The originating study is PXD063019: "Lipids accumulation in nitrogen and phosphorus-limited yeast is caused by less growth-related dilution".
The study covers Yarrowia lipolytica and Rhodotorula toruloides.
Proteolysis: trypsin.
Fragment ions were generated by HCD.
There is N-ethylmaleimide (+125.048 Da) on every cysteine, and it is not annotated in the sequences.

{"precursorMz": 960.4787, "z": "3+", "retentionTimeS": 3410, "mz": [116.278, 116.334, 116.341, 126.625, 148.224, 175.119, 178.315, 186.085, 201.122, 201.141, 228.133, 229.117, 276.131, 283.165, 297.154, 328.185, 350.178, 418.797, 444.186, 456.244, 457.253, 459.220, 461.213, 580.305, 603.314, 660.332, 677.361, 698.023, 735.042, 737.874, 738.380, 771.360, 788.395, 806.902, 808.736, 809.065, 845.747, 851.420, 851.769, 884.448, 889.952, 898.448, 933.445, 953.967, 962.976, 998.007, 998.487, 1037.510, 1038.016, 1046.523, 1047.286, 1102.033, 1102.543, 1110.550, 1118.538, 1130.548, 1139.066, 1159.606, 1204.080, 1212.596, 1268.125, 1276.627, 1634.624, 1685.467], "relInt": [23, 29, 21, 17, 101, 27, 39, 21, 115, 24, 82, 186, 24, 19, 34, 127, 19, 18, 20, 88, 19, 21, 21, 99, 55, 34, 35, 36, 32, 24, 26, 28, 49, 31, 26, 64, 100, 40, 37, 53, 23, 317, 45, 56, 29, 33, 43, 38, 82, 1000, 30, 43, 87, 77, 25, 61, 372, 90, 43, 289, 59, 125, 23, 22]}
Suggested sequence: DLVQFGQPAQPSHSLDGEREEVVVSR
Estimated probability: 90%
Modifications: none | Calculated monoisotopic mass: 2878.4209 Da | Mass error: -2.3 ppm | Intensity explained: 78% | Protein's organism: Rhodotorula toruloides | Stretches of unproven order: D1-L2, A9-Q10, P11-H13, S14-D16, G17-S25
Peak annotations: y19 2+ (1046.523) | y21 2+ (1139.066) | y16 2+ (898.448) | y22 2+ (1212.596) | b2 (229.117) | b3 (328.185) | y23 2+ (1276.627) | a2 (201.122) | y10 2+ (580.305) | y10 (1159.606) | b4 (456.244) | y20-NH3 2+ 13C (1102.543) | int. VQ (228.133) | y19-NH3 2+ (1038.016) | y20 2+ (1110.550) | y21-NH3 2+ (1130.548) | y23-NH3 2+ (1268.125) | b5 (603.314) | y24 3+ (884.448) | b7 (788.395) | y20-NH3 2+ (1102.033) | y22-NH3 2+ (1204.080) | y23 3+ (851.420) | y19-H2O 2+ (1037.510) | int. QPA (297.154) | b6 (660.332) | y18 2+ (998.007) | b7-NH3 (771.360) | y1 (175.119) | y13 2+ 13C (738.380) | y13 2+ (737.874) | int. GQ (186.085) | int. QFGQ (461.213)